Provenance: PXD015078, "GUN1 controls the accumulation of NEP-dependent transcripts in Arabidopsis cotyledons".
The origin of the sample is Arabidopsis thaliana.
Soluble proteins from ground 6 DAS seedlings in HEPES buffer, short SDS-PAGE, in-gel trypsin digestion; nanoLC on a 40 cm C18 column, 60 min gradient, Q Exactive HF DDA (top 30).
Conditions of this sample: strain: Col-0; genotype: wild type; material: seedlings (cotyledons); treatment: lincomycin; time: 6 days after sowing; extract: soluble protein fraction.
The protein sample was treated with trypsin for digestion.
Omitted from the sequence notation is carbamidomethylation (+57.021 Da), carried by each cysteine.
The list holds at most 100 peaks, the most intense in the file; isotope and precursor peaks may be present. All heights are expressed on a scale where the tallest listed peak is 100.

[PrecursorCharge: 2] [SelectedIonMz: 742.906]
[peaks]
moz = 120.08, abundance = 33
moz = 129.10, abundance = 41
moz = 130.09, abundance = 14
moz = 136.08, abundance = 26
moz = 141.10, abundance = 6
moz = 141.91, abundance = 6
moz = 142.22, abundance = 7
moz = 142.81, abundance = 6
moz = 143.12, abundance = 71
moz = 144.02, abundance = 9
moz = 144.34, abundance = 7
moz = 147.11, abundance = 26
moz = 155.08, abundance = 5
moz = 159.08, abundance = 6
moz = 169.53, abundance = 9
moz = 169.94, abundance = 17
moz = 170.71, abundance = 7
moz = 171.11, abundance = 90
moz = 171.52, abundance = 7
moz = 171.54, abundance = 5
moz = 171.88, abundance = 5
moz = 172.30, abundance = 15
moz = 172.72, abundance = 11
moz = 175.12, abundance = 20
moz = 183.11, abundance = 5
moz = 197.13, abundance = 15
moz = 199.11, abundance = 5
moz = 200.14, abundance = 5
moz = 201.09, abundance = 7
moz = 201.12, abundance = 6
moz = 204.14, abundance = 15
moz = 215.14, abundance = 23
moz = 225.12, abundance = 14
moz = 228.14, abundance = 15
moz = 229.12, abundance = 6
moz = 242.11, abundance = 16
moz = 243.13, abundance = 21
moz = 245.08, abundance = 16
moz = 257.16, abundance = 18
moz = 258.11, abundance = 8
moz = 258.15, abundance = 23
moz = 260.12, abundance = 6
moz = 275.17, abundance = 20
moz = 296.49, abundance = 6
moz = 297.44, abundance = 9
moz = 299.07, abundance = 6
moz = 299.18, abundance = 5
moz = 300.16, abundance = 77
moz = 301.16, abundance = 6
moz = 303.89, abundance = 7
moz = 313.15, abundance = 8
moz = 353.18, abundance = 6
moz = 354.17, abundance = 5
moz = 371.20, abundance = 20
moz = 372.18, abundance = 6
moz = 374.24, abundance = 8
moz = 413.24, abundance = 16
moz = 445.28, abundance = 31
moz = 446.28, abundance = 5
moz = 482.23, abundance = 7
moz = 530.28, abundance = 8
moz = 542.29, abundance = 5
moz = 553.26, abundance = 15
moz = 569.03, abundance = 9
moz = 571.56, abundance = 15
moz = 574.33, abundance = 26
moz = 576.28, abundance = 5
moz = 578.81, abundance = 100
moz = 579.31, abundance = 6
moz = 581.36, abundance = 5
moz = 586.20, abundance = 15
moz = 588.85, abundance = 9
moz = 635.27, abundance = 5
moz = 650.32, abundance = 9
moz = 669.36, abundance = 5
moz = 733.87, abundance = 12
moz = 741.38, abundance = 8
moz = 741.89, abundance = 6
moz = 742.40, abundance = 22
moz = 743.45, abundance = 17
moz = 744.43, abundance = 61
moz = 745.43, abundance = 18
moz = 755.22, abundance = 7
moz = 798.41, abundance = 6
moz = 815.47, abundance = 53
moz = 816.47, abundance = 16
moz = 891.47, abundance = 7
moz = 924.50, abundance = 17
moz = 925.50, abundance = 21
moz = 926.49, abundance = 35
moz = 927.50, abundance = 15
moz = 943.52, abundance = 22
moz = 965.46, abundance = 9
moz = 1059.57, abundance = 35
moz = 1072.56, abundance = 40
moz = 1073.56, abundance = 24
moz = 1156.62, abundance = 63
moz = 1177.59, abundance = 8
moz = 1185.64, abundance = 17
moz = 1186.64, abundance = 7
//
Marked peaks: 129.10 -> y1-H2O, 130.09 -> y1-NH3, 143.12 -> a2, 147.11 -> y1, 171.11 -> b2, 257.16 -> y2-H2O, 258.15 -> y2-NH3, 275.17 -> y2, 300.16 -> b3, 301.16 -> b3 13C, 353.18 -> int LEQ-H2O, 371.20 -> int LEQ, 374.24 -> y3, 413.24 -> b4, 445.28 -> y4, 446.28 -> y4 13C, 542.29 -> b5, 574.33 -> y5, 798.41 -> b8, 815.47 -> y8, 816.47 -> y8 13C, 925.50 -> y9-H2O, 926.49 -> y9-NH3, 927.50 -> y9-NH3 13C, 943.52 -> y9, 1072.56 -> y10, 1073.56 -> y10 13C, 1185.64 -> y11, 1186.64 -> y11 13C
Likeliest peptide: AVELEQAGLEAVQK (confidence 99%)
Modified residues: none
Theoretical neutral mass: 1483.7882 Da
Explained intensity: 45%
Cleavages seen: 11 of 13
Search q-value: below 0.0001